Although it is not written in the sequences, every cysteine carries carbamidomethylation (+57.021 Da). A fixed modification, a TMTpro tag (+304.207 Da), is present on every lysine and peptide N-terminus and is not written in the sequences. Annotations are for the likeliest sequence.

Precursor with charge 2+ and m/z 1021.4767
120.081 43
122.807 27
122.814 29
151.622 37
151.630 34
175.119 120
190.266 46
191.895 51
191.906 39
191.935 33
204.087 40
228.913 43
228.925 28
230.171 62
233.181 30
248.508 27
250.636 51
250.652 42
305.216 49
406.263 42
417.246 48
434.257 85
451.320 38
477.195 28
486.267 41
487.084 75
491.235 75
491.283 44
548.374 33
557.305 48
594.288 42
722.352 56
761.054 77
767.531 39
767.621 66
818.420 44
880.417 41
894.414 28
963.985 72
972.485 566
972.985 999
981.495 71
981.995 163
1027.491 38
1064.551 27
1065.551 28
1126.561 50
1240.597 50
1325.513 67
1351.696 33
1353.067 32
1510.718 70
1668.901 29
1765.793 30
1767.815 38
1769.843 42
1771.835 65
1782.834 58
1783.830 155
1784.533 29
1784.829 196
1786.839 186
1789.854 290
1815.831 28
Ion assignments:
175.119 y1 +R
417.246 y3 +LE
434.257 b1 +E
594.288 b2 +C
722.352 b4 +GA
880.417 b6 +GT
1027.491 b7 +F
1126.561 b8 +V
1240.597 b9 +N
486.267 y4-98
557.305 y5-98
818.420 y7-98
1064.551 y9-98
1510.718 y14-98
1769.843 b14-98
406.263 a1
972.485 prec-98^2
120.081 F immonium
305.216 whole tag
972.985 prec-98^2 13C
1065.551 y9-98 13C
Putative IDs:
* ECGAGTFVNFAS[+79.9663]LER [99%]
Chemical formula: C79[13C]7H134N21[15N]2O30PS; Theoretical neutral mass: 2040.9301 Da; Matched intensity: 49%; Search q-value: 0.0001; Neutral mass: 2040.939 Da; Residues the ladder does not order: G3-A4, G5-T6, F10-S12, L13-E14

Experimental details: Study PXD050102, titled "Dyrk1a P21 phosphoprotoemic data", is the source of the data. The sample was obtained from Mus musculus. Experimental condition: material: whole brain; time: postnatal day 21; extract: phosphopeptide immunoaffinity enrichment. Digestion was done with trypsin. The mass spectrometer used was Orbitrap Fusion, with HCD as the fragmentation method.